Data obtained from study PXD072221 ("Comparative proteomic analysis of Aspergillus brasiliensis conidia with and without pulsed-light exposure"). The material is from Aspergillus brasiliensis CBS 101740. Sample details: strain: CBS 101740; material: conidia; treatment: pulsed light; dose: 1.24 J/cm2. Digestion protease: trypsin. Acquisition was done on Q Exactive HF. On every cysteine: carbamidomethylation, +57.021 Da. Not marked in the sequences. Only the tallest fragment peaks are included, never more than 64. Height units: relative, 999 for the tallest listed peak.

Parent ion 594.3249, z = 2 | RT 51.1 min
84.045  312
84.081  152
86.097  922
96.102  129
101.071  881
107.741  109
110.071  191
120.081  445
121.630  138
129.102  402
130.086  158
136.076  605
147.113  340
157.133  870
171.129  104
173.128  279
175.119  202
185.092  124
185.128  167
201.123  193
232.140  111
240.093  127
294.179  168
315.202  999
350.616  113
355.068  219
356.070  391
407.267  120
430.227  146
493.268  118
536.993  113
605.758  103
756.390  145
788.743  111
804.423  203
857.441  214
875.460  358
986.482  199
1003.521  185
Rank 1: ALQAFNLDPAK
Est. probability: 99%
Chemical formula: C54H86N14O16
Calculated mass: 1186.6346 Da
Precursor mass error: +0.5 ppm
Explained intensity: 62%
Cleavages seen: 6 of 10
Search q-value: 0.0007
Protein: Serine hydroxymethyltransferase (ASPBRDRAFT_43425, A0A1L9UK25)
Protein positions: 92-102
Protein's organism: Aspergillus brasiliensis
Residues whose order the peaks leave open: A1-L2, F5-L7, P9-A10
Assigned peaks:
| m/z | ion |
|---|---|
| 84.045 | immonium Q-NH3 |
| 84.081 | immonium K-NH3 |
| 86.097 | immonium L/I |
| 101.071 | immonium Q |
| 120.081 | immonium F |
| 129.102 | y1-H2O |
| 130.086 | y1-NH3 |
| 147.113 | y1 |
| 157.133 | a2 |
| 185.128 | b2 |
| 201.123 | y2-NH3 |
| 315.202 | y3 |
| 430.227 | y4 |
| 804.423 | y7 |
| 875.460 | y8 |
| 1003.521 | y9 |